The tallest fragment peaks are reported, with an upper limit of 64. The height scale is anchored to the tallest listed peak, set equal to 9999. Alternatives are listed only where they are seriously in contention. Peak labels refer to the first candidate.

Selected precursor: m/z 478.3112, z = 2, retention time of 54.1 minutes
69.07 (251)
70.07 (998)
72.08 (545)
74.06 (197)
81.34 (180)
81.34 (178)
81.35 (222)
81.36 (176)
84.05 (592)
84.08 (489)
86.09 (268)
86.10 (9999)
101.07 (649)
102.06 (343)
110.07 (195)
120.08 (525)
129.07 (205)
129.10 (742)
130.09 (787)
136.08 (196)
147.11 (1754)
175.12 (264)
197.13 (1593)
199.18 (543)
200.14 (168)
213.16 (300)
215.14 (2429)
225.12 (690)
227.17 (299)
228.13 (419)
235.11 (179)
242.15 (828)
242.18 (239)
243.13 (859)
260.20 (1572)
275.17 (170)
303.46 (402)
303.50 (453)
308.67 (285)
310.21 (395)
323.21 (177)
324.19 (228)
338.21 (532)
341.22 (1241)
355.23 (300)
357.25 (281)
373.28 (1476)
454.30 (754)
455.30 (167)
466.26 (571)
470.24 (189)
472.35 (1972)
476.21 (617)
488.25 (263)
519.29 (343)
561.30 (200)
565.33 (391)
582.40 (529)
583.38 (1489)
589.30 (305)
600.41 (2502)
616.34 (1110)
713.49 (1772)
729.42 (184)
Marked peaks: y1 +K 147.11, y2 +L 260.20, y3 +L 373.28, y4 +V 472.35, y5 +Q 600.41, y6 +I 713.49, y6^2 357.25, b2 +EL 243.13, y1-H2O 129.10, y1-NH3 130.09, y5-NH3 583.38, b2-H2O 225.12, b3-H2O 338.21, b4-H2O 466.26, b5-H2O 565.33, a1 102.06, a2 215.14, LI-CO internal 199.18, QV-CO internal 200.14, VL internal 213.16, LI internal 227.17, QV internal 228.13, IQ internal 242.15, IQV internal 341.22, LIQ internal 355.23, LIQV internal 454.30, imm V 72.08, imm E-H2O 84.05, imm K-NH3 84.08, imm L/I 86.10, imm Q 101.07
Call: ELIQVLLK (99%)
Modified residues: none | Chemical formula: C45H82N10O12 | Calculated mass: 954.6114 Da | Error: -3.7 ppm | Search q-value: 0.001 | Species: Drosophila melanogaster | Measured neutral mass: 954.608 Da
Looks chimeric with: ISQM(ox)LILPPFQK (3+, m/z 477.61): b4 476.21, y4 519.29, b5 589.30, y5 616.34

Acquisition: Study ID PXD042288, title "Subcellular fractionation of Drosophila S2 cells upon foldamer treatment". In terms of species, the sample is from Drosophila melanogaster. Conditions of this sample: material: cultured cells; medium: Schneider's Drosophila medium; time: 48 h. The proteins had been digested by trypsin. Tandem mass spectra were obtained on Q Exactive HF by means of HCD fragmentation.